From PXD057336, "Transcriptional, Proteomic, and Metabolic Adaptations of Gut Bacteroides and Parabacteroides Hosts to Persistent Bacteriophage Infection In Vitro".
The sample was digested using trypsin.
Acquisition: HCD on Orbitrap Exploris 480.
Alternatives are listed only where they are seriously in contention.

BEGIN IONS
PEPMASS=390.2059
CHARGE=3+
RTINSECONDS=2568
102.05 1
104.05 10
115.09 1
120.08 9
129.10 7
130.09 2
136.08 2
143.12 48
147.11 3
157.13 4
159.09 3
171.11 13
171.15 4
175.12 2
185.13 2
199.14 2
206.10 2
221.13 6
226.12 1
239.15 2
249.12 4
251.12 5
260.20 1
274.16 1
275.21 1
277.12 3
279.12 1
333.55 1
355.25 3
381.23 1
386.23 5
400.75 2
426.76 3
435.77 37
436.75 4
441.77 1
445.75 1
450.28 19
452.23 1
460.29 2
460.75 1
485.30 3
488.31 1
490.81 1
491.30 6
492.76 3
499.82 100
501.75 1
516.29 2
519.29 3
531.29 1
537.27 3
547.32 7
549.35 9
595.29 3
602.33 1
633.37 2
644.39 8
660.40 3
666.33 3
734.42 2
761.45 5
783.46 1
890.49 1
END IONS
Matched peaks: 102.05 (immonium E) | 104.05 (immonium M) | 120.08 (immonium F) | 129.10 (y1-H2O) | 130.09 (y1-NH3) | 147.11 (y1) | 251.12 (a2) | 274.16 (y5++) | 275.21 (y2) | 279.12 (b2) | 381.23 (y7++) | 445.75 (y8++) | 460.29 (y4) | 519.29 (y9++) | 547.32 (y5) | 660.40 (y6) | 761.45 (y7) | 890.49 (y8)
ID: MFETLSANKK (0.99)
Calculated mass: 1167.5958 Da
Explained intensity: 16%
Bonds covered: 8 of 9
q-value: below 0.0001
Source protein: Signal peptidase I (lepB, A0A3E4KRK3)
Location: 337-346
Order not shown by the fragments: A7-N8